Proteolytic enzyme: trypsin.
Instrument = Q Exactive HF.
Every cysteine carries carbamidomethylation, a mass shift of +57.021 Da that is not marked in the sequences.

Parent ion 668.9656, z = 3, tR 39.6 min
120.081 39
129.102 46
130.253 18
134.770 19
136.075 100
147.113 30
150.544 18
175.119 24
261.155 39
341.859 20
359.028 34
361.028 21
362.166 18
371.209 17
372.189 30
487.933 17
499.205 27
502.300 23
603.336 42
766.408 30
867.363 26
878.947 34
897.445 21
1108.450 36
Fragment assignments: 147.113: y1; 261.155: y2; 502.300: y4; 603.336: y5; 766.408: y6; 897.445: y7; 1108.450: b9; 129.102: y1-H2O; 372.189: y3-NH3; 136.075: imm. Y
Proposed peptides:
1. M(ox)SMREVDDQMYTIQNK 0.45
2. MSM(ox)REVDDQMYTIQNK 0.40